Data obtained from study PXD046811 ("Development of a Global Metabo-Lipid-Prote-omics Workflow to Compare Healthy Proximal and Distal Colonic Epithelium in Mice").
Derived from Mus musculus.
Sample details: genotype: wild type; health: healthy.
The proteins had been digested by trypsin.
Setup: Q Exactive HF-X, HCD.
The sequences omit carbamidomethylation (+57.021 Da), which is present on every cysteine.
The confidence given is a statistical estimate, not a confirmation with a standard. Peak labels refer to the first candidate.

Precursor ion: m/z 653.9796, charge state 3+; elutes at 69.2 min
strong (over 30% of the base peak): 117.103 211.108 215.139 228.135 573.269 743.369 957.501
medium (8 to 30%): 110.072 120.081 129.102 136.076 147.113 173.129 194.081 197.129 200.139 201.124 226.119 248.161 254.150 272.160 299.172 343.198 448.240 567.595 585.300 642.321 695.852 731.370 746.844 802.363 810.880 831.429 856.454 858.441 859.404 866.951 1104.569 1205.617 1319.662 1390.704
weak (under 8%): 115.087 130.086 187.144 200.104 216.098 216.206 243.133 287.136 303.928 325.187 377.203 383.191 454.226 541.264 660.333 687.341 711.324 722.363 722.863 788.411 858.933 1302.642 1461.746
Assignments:
147.113 → y1 +K
711.324 → y11^2+
746.844 → y12^2+ +A
810.880 → y13^2+ +Q
859.404 → y14^2+ +P
573.269 → y14^3+
243.133 → b2 +EL
129.102 → y1-18
130.086 → y1-17
802.363 → y13-17^2+
215.139 → a2
110.072 → H immonium
120.081 → F immonium
136.076 → Y immonium
What it could be:
1. ELPQASGLLHHCCFYK [probable]
Formula: C87H130N24O24S2
Calculated monoisotopic mass: 1958.9131 Da
Precursor mass error: +2.0 ppm
Explained intensity: 24%
Bond coverage: 5 of 15
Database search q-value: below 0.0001
Protein's organism: Mus musculus
Residues the ladder does not order: E1-L2, S6-Y15
Probable co-eluting peptide: VQASLAANTFTITGHAETK [z=3] - b2 228.135, y2 248.161, b3 299.172, y3 377.203, y4 448.240, y5 585.300, y6 642.321, y7 743.369, b9 856.454, y9 957.501, b11 1104.569, y11 1205.617, y12 1319.662, y13 1390.704